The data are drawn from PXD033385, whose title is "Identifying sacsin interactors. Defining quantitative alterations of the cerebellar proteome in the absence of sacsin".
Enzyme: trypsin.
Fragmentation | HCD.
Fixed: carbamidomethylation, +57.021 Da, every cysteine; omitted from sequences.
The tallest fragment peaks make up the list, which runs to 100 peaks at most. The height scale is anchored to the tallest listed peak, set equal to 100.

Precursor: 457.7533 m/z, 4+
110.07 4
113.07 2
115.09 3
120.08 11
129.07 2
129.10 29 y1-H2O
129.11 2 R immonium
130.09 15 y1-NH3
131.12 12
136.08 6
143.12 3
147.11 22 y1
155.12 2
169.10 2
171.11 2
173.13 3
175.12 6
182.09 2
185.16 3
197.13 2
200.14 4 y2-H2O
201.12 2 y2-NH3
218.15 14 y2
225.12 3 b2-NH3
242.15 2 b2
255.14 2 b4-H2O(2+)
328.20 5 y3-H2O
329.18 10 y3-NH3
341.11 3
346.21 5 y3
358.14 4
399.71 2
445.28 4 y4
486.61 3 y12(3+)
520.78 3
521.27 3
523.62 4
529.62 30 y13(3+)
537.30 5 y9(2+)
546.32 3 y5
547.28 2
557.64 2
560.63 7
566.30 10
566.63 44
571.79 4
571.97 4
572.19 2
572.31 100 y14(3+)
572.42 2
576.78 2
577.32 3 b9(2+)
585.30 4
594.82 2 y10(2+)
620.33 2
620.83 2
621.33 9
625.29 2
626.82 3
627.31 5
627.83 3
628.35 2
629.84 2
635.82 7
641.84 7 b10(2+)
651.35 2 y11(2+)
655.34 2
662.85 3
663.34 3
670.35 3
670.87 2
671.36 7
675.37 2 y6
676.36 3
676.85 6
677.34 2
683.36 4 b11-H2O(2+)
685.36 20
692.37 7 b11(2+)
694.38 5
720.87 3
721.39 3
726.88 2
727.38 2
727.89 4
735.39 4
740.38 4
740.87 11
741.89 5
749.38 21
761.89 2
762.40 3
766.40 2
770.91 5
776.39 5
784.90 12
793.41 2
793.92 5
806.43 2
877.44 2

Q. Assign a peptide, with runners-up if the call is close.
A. LQERLDRLEETVQAK
Chance of being right: 99%

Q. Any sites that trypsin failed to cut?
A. 2, after R4 and R7.